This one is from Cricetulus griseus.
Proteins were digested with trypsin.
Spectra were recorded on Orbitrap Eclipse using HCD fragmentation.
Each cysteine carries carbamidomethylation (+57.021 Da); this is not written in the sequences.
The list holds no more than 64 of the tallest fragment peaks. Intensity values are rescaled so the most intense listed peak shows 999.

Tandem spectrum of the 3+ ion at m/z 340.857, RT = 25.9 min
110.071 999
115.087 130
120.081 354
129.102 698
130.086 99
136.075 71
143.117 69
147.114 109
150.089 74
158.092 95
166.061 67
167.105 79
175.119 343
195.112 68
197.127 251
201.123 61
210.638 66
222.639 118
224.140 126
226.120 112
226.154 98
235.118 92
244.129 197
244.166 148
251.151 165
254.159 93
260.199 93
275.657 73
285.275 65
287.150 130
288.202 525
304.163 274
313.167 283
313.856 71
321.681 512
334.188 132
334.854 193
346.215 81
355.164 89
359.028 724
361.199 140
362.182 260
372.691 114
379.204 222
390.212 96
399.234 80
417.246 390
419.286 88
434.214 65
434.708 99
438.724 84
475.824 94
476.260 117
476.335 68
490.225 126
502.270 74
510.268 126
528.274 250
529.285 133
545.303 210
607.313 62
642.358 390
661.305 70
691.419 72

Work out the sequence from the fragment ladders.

The 3+ precursor ion, m/z 340.857, has neutral mass 1019.549 Da.

The y ladder begins at 19.018 (water plus a proton) and is read from the C-terminus:
y1 175.119: +156.101 = R
y2 288.202: +113.083 = L/I
y3 417.246: +129.044 = E
y4 545.303: +128.057 = Q
y5 642.358: +97.055 = P
Intact peptide (MH+) less the final y ion: 378.20 = a gap, left open

b ladder, starting at 1.007 for a proton, read from the N-terminus:
b? 379.204: +378.197 = a gap, left open
b? 476.260: +97.056 = P

The steps fix <gap 378.197>PQELR, where a mass stands for residues that they leave open. L stands for leucine or isoleucine, which have the same mass.

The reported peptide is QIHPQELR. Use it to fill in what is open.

378.197 Da is QIH, whose residues add up to 378.202.
Calculated mass 1019.551 Da; observed 1019.549 Da.

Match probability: 99%
Fragment matches: imm(H) 110.071, y1-NH3 158.092, y1 175.119, b2-H2O 224.140, int PQ 226.120, int HP 235.118, int IH 251.151, y2 288.202, y5-NH3²⁺ 313.167, y5²⁺ 321.681, precursor-H2O³⁺ 334.854, b3-H2O 361.199, b3-NH3 362.182, b3 379.204, y6²⁺ 390.212, y3-H2O 399.234, y3 417.246, b4 476.260, y4-NH3 528.274, y4 545.303, y5 642.358